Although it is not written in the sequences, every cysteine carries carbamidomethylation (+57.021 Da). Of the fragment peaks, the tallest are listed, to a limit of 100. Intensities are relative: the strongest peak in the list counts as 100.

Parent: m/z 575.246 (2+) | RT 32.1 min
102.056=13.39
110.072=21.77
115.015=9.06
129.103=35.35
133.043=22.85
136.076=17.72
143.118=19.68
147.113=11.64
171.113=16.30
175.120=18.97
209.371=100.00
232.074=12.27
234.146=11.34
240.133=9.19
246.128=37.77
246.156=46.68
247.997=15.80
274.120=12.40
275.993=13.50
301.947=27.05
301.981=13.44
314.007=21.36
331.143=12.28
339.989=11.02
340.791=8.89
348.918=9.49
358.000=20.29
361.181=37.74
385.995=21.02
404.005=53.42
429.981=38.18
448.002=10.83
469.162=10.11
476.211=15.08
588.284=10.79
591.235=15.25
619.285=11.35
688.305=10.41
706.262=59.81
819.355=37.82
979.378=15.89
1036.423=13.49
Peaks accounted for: {"175.120": "y1+ +R", "246.156": "y2+ +A", "361.181": "y3+ +D", "476.211": "y4+ +N[Deamidated]", "591.235": "y5+ +D", "706.262": "y6+ +D", "819.355": "y7+ +L", "979.378": "y8+ +C", "171.113": "b2+ +VA", "331.143": "b3+ +C", "143.118": "a2+", "133.043": "C(cam) immonium"}
First choice: VACLDDN[Deamidated]DAR, near certain, 99%
Modifications: deamidation on N7
Matched intensity: 34%
Cleavages seen: 8 of 9
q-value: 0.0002
Observed mass: 1148.477 Da
Residues the ladder does not order: V1-A2

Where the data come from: The sample was prepared from Arabidopsis thaliana. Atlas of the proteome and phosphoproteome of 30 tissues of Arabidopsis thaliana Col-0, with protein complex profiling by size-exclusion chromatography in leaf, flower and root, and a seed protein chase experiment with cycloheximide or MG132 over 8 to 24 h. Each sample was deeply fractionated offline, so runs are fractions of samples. Enzymatic digestion was performed using trypsin. Fragmentation: HCD; instrument: Q Exactive HF.